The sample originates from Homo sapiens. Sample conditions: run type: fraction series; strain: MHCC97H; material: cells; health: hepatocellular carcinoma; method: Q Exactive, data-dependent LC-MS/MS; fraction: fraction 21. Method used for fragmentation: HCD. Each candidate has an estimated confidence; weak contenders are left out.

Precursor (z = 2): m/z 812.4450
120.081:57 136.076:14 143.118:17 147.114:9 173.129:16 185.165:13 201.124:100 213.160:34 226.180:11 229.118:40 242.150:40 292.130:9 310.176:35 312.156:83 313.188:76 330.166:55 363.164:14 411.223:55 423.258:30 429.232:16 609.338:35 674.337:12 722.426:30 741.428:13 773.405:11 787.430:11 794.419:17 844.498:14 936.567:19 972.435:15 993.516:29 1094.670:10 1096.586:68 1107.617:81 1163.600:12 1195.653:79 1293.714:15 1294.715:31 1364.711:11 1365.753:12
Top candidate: DITVVC[Carbamidomethyl]TLLWLYK
Reliability: firm
Mods: carbamidomethylation on C6
Elemental formula: C77H122N16O20S
Theoretical neutral mass: 1622.8742 Da
Error: +0.8 ppm
Backbone bonds with an ion: 10 of 12
Source protein: Elongation factor 1-gamma (EEF1G, P26641)
Position in protein: 161-173
Assigned peaks:
| m/z | ion |
|---|---|
| 201.124 | a(2) |
| 312.156 | b(3)-H2O |
| 1195.653 | y(9) |
| 1096.586 | y(8) |
| 330.166 | b(3) |
| 411.223 | b(4)-H2O |
| 229.118 | b(2) |
| 609.338 | y(4) |
| 310.176 | y(2) |
| 1294.715 | y(10) |
| 722.426 | y(5) |
| 423.258 | y(3) |
| 936.567 | y(7) |
| 429.232 | b(4) |
| 136.076 | imm. Y |
| 147.114 | y(1) |